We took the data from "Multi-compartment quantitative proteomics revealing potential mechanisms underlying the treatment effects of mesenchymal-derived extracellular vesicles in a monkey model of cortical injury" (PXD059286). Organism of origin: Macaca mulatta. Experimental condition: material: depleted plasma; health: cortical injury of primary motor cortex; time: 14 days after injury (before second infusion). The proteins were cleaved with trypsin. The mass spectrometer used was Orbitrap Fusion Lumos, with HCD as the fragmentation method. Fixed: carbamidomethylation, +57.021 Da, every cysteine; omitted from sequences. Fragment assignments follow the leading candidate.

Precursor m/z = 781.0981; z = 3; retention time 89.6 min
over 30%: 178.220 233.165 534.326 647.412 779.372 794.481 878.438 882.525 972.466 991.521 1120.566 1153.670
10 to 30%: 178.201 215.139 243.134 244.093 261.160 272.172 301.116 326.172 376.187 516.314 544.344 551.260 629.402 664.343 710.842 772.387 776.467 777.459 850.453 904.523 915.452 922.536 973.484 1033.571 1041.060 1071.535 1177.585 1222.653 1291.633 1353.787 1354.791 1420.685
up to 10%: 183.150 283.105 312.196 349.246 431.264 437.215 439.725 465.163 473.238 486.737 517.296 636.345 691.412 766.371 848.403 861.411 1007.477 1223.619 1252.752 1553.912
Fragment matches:
ion	m/z
y10	1153.670
y12	1353.787
y14	1553.912
y14(2+)	777.459
y16(2+)	882.525
y19(2+)	1041.060
b2	261.160
b3	376.187
b10-H2O	1071.535
a2	233.165
y12 isotope	1354.791
Peptide: LFDSDPITVTVPVEVSRKNPK (90%)
Chemical formula: C105H173N27O33
Explained intensity: 20%
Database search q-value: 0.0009
Protein: Clusterin (CLU, A0A5F7ZJ02)
Protein positions: 449-469
Species: Macaca mulatta
Order taken from the database: L1-F2, S4-D5, P6-I7, T8-V9, T10-V11, P12-K21